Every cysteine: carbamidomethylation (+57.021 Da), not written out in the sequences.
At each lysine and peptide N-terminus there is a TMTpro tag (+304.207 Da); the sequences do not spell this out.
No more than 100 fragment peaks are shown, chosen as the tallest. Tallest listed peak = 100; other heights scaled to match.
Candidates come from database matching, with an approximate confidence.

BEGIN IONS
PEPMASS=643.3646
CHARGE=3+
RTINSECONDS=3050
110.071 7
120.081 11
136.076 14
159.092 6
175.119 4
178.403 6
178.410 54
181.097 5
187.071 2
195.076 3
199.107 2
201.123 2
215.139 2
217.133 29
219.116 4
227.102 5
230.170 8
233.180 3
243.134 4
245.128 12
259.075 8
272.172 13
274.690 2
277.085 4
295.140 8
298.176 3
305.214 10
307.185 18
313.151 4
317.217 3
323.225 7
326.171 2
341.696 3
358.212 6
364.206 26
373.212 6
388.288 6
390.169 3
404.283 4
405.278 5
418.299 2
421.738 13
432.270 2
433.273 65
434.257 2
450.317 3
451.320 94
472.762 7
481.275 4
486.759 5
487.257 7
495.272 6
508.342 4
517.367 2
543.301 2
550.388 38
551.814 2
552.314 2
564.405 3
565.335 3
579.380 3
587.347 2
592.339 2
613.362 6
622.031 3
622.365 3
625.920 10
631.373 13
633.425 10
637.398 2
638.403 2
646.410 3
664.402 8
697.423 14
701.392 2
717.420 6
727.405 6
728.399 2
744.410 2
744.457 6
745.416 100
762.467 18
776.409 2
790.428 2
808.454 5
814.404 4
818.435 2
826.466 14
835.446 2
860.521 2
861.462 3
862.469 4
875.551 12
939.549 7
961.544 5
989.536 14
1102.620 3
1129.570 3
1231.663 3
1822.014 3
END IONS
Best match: QPTNPFLEM[Oxidation]VK
Estimated probability: 99%
Not ruled out: none
Modifications: oxidation on M9
Explained intensity: 62%
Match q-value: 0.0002
Measured neutral mass: 1927.072 Da
Order taken from the database: P2-T3, P5-F6
Assigned peaks: 451.320 y(1) | 550.388 y(2) | 697.423 y(3) | 826.466 y(4) | 939.549 y(5) | 592.339 y(7)++ | 433.273 b(1) | 631.373 b(3) | 745.416 b(4) | 989.536 b(6) | 1102.620 b(7) | 1231.663 b(8) | 633.425 y(3)-CH4SO | 762.467 y(4)-CH4SO | 808.454 y(4)-H2O | 875.551 y(5)-CH4SO | 613.362 b(3)-H2O | 727.405 b(4)-H2O | 405.278 a(1) | 717.420 a(4) | 961.544 a(6) | 622.031 p-CH4SO+++ | 181.097 internal PT-H2O | 199.107 internal PT | 215.139 internal LE-CO | 217.133 internal PF-CO | 243.134 internal LE | 245.128 internal PF | 259.075 internal EM[Oxidation]-H2O | 277.085 internal EM[Oxidation] | 295.140 internal PTN-H2O | 313.151 internal PTN | 358.212 internal PFL | 390.169 internal LEM[Oxidation] | 487.257 internal PFLE | 120.081 Imm-F | 305.214 intact tag | 622.365 p-CH4SO+++ isotope

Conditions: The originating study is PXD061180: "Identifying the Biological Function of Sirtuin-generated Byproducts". The origin of the sample is Homo sapiens. Experimental condition: strain: HCT116; material: cell lysate; extract: soluble fraction after 48-58 °C heat gradient; multiplexed treatments: water control, O-acetyl-ADP-ribose, ADP-ribose, nicotinamide, NAD, AMP (1 mM each). The proteins had been digested by trypsin. Fragmentation: HCD; instrument: Orbitrap Fusion Lumos.